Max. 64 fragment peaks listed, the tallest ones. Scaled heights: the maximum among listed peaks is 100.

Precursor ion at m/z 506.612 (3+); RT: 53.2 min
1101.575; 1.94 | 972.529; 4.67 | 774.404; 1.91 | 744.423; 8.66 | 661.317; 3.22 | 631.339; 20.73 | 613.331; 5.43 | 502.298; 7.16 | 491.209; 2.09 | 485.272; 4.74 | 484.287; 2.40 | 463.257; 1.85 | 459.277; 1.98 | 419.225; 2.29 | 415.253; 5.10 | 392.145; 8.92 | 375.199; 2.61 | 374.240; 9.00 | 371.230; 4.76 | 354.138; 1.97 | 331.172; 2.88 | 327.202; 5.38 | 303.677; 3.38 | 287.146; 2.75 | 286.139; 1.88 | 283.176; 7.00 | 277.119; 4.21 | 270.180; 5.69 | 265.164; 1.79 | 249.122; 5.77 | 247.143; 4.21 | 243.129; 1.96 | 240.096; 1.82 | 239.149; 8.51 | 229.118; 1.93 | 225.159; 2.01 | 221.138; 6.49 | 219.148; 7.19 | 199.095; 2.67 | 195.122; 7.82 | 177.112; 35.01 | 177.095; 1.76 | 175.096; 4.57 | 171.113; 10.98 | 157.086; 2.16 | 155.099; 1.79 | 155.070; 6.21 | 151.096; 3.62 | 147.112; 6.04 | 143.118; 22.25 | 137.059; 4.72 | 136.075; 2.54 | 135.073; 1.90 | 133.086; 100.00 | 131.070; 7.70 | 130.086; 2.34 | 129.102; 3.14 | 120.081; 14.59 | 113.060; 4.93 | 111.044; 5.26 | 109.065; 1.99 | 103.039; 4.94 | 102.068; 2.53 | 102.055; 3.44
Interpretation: GLVFEDLLEQGGLK
Certainty: 99%
Elemental formula: C69H112N16O22 | Theoretical neutral mass: 1516.8137 Da | Intensity explained: 33% | Backbone bonds with an ion: 10 of 13 | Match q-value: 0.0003
What each peak is: y1 (147.112), y4 (374.240), y5 (502.298), y6 (631.339), y7 (744.423), y9 (972.529), y10 (1101.575), b2 (171.113), b3 (270.180), b6 (661.317), b7 (774.404), y1-H2O (129.102), y1-NH3 (130.086), y5-NH3 (485.272), y6-H2O (613.331), a2 (143.118), FED internal (392.145), VFED internal (491.209), immonium E (102.055), immonium F (120.081)

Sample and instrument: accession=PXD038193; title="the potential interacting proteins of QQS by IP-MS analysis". The sample was obtained from Arabidopsis thaliana. Sample conditions: material: anthers; time: flower stage 12-15; genotype: wild type; extract: anti-FLAG immunoprecipitation. Digestion: trypsin. How were the spectra acquired? On LTQ, using HCD.